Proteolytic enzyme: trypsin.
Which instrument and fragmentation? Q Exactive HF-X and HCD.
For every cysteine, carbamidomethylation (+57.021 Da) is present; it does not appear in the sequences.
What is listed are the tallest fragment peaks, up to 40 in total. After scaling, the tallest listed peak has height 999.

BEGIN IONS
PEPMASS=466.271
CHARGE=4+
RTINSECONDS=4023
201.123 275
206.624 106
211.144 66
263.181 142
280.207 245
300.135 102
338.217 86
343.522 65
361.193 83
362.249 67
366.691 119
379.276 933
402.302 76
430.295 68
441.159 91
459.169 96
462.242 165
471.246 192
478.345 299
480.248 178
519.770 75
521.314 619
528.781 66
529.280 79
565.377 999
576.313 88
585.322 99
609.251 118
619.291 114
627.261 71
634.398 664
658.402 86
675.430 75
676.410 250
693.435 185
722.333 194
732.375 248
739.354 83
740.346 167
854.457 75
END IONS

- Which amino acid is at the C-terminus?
  Arginine [R].

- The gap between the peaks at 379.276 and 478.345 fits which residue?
  Between the peaks lies a gap of 99.069, matching valine (V), for which the residue mass is 99.068.

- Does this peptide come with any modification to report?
  Yes, the peptide bears a heavy SILAC label on R2, phosphorylation on S3, a SILAC label on K7 and a heavy SILAC label on R16.

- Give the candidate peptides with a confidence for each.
  ER(+6.02)S(+79.97)PALK(+4.03)SPLQSVVVR(+6.02)
Estimated confidence: confident
Alternatives: none in contention

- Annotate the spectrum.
  m/z 280.207: y2
m/z 379.276: y3
m/z 478.345: y4
m/z 565.377: y5
m/z 693.435: y6
m/z 459.169: b3
m/z 627.261: b5
m/z 740.346: b6
m/z 480.248: b8^2
m/z 528.781: b9^2
m/z 585.322: b10^2
m/z 462.242: b12^3
m/z 263.181: y2-NH3
m/z 362.249: y3-NH3
m/z 675.430: y6-H2O
m/z 676.410: y6-NH3
m/z 338.217: y6-H2O^2
m/z 361.193: b3-H3PO4
m/z 441.159: b3-H2O
m/z 529.280: b5-H3PO4
m/z 609.251: b5-H2O
m/z 722.333: b6-H2O
m/z 854.457: b7-H2O
m/z 471.246: b8-H2O^2
m/z 519.770: b9-H2O^2
m/z 576.313: b10-H2O^2
m/z 211.144: internal PL
m/z 430.295: internal LK(+4.03)SP

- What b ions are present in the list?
  b3, b5, b6, b8, b9, b10 and b12.

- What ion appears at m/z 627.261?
  The ion observed at m/z 627.261 is b5. It represents the first 5 residues (ERSPA), charge 1+.

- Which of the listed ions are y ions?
  y2, y3, y4, y5 and y6.

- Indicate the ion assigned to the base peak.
  m/z 565.377, ion y5, the last 5 residues (SVVVR), charge 1+.